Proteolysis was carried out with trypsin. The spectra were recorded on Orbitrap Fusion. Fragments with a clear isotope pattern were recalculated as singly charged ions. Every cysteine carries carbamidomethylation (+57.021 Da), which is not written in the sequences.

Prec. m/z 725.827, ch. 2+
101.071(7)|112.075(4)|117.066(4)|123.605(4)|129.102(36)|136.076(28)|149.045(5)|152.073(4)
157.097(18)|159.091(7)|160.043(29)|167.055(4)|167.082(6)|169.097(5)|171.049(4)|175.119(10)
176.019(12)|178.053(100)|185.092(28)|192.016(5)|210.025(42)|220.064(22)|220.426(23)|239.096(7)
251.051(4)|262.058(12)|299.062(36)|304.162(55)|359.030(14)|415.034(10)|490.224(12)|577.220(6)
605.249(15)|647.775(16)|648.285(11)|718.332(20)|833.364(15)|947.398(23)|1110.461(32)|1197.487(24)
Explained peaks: 175.119 is y1 +R | 304.162 is y2 +E | 490.224 is y4 +AD | 605.249 is y5 +D | 718.332 is y6 +L | 833.364 is y7 +D | 947.398 is y8 +N | 1110.461 is y9 +Y | 1197.487 is y10 +S | 647.775 is y11^2 +P | 157.097 is b2 +GV | 129.102 is a2 | 167.082 is internal PS-H2O | 185.092 is internal PS | 577.220 is internal PSYND | 136.076 is imm(Y)
Possible peptides:
1. GVPSYNDLDADER | confident, 99%
Mods: none; Formula: C60H91N17O25; Theoretical neutral mass: 1449.6372 Da; Bond coverage: 10 of 12; Measured neutral mass: 1449.639 Da; Residues whose order the peaks leave open: G1-V2, A10-D11